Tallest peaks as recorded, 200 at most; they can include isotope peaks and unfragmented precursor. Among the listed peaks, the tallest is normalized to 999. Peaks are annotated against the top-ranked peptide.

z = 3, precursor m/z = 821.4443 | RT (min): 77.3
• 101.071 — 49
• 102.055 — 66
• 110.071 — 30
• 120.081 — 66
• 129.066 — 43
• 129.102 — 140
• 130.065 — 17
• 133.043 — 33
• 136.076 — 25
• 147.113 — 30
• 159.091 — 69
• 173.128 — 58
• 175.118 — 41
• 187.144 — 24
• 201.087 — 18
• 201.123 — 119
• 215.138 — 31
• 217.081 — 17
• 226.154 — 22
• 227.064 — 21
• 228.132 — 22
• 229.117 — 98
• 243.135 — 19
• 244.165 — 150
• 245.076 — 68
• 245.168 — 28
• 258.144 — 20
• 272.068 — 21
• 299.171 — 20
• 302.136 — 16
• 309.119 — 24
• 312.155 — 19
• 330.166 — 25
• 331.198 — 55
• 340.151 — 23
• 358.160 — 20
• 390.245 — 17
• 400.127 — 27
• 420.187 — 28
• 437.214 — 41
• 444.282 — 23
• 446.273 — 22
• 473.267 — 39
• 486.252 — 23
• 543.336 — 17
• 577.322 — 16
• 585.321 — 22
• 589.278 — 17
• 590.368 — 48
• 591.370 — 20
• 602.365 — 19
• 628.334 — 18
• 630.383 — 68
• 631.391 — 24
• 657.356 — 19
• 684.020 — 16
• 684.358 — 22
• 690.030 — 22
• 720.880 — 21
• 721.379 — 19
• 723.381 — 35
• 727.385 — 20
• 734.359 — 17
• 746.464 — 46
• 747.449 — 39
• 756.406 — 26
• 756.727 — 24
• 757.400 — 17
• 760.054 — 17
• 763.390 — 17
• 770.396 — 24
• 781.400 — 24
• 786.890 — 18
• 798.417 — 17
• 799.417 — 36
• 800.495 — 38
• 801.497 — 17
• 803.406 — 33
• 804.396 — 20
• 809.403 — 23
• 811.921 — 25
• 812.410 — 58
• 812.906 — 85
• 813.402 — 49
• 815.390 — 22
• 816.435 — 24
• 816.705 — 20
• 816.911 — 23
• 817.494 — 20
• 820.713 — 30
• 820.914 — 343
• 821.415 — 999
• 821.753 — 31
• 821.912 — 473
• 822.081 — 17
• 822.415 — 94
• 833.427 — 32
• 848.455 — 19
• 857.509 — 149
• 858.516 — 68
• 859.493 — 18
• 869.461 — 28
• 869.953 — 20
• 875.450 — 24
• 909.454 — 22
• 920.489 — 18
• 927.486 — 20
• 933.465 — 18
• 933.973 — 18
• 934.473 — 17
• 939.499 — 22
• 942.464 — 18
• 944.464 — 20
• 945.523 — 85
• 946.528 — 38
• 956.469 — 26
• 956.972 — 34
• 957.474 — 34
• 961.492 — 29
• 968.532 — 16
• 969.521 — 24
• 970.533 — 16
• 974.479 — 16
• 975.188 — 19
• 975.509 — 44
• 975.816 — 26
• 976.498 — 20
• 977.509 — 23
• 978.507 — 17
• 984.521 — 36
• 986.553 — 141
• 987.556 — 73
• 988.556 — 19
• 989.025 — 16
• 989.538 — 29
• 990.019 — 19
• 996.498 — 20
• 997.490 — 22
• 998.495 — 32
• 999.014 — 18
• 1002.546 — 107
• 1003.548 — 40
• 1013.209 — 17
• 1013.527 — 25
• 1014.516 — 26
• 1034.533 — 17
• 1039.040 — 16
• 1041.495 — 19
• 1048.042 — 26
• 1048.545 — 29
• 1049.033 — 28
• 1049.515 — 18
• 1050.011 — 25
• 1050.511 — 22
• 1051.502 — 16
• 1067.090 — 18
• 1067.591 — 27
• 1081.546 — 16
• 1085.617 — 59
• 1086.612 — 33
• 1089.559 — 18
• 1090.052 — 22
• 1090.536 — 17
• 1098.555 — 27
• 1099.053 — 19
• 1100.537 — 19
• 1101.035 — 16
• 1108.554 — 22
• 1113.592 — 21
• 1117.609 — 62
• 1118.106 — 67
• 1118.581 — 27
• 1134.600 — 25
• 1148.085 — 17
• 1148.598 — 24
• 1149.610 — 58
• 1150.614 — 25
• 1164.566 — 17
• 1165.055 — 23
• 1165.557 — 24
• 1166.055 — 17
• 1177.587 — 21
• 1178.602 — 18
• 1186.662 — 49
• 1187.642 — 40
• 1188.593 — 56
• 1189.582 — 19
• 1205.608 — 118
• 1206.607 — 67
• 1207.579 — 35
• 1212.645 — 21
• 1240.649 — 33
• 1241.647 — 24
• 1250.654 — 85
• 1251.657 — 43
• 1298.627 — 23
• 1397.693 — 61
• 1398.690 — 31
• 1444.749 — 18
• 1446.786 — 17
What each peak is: 129.102 y1-H2O | 201.123 a2 | 1002.546 y10 | 229.117 b2 | 1250.654 y12 | 945.523 y9 | 1118.106 y22²⁺ 13C | 120.081 immonium F | 102.055 immonium E | 1117.609 y22²⁺ | 1149.610 y11 | 1251.657 y12 13C | 1003.548 y10 13C | 473.267 y9²⁺ | 946.528 y9 13C | 984.521 y10-H2O | 799.417 b16-NH3²⁺ | 147.113 y1 | 1067.591 y21²⁺ 13C | 1014.516 b10 | 1150.614 y11 13C | 330.166 b3 | 875.450 y17²⁺ | 486.252 b5 | 585.321 b6 | 939.499 y18²⁺ | 997.490 b10-NH3 | 1212.645 b12 | 1113.592 b11 | 996.498 b10-H2O | 258.144 TGV internal | 1100.537 b22-NH3²⁺ | 848.455 y8 | 657.356 b13²⁺ | 312.155 b3-H2O | 1067.090 y21²⁺ | 798.417 y15²⁺ | 1101.035 b22-NH3²⁺ 13C | 989.025 y19²⁺ | 577.322 y5
Best candidate: VETGVVKPGM[Oxidation]VVTFGPTGLTTEVK, probability 0.98
PTMs: oxidation on M10; Molecular formula: C110H184N26O35S; Calculated monoisotopic mass: 2461.3138 Da; Share of listed intensity explained: 20%; Bonds covered: 15 of 23; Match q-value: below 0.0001; Measured neutral mass: 2461.311 Da

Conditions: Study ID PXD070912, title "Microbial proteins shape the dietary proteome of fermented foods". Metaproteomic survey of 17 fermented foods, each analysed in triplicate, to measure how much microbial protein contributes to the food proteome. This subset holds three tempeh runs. Sample conditions: material: tempeh; extract: SDS lysate, S-Trap tryptic peptides. Proteolytic enzyme: trypsin. Which instrument and fragmentation? Orbitrap Exploris 480 and HCD.